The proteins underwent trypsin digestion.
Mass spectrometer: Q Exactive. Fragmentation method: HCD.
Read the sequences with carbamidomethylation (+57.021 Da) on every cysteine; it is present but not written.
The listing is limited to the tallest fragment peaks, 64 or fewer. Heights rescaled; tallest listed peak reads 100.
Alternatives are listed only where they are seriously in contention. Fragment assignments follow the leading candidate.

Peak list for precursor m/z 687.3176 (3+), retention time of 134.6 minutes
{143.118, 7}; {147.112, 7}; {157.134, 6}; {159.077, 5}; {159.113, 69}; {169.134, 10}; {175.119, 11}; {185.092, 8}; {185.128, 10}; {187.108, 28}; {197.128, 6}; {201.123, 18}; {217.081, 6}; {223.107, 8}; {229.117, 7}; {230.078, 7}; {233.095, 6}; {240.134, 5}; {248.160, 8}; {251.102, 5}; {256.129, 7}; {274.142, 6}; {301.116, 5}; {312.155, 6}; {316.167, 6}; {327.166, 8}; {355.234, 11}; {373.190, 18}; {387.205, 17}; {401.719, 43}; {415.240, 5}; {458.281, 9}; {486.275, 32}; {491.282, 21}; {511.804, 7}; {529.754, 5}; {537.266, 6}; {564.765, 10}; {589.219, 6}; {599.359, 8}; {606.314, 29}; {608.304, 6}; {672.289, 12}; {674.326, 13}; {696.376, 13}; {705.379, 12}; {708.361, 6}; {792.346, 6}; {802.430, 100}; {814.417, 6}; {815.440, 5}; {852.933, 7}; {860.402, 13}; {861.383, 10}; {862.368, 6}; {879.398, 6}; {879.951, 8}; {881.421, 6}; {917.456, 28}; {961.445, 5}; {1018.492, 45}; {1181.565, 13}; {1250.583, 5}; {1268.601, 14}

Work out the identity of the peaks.
147.11 y_1, 248.16 y_2, 491.28 y_5, 606.31 y_6, 705.38 y_7, 802.43 y_8, 401.72 y_8^2, 917.46 y_9, 1018.49 y_10, 1181.57 y_11, 1268.60 y_12, 187.11 b_2, 274.14 b_3, 792.35 b_8, 1250.58 y_12-H2O, 256.13 b_3-H2O, 327.17 b_4-H2O, 861.38 b_9-H2O, 862.37 b_9-NH3, 159.11 a_2, 159.08 int(SA), 169.13 int(PV-CO), 197.13 int(PV), 201.12 int(VT), 217.08 int(TD), 223.11 int(SY-CO), 230.08 int(DN), 251.10 int(SY), 301.12 int(ADN), 312.16 int(DPV)

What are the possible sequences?
SVSAADNFSYTDPVDGSVTK [0.99]

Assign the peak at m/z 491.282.
m/z 491.282: y_5, the last 5 residues (GSVTK), charge 1+.

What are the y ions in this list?
y1, y2, y5, y6, y7, y8, y9, y10, y11 and y12.

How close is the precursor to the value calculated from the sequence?
Since the calculated m/z is 687.3200, the error works out to -3.5 ppm.